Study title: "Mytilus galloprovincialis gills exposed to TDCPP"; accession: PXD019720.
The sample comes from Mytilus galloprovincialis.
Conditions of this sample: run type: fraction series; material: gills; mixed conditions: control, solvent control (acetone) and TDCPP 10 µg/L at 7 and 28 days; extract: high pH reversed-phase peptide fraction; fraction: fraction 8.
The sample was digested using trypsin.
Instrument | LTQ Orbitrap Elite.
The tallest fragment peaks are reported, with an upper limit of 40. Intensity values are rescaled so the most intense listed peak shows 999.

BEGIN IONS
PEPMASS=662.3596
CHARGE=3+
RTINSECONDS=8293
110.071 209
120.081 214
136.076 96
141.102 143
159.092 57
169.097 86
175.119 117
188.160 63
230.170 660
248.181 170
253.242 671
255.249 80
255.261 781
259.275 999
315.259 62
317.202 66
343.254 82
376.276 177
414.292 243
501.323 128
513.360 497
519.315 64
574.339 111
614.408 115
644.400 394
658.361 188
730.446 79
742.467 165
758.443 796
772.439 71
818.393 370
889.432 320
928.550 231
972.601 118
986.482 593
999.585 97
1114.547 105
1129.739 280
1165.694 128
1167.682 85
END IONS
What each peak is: 141.102: internal-AP-28, 169.097: internal-AP, 175.119: y1, 230.170: tag ion, 315.259: a1, 343.254: b1, 414.292: b2, 513.360: b3, 644.400: b4, 658.361: y7, 730.446: a5, 758.443: b5, 818.393: y8, 889.432: y9, 928.550: b7, 986.482: y10, 999.585: b8, 1114.547: y12, 1167.682: b10
Assignment: [+229.1629]-LAVMNIGAPAC[+57.0215]GANAAVR
Confidence in the match: 99%
Alternatives: none close
Mods: a TMT 6/10/11-plex tag on the N-terminus and carbamidomethylation on C11; Calculated monoisotopic mass: 1984.0549 Da; Error: +1.0 ppm; Taxon: Mytilus galloprovincialis; Precursor neutral mass: 1984.057 Da; Residues the ladder does not order: G12-V17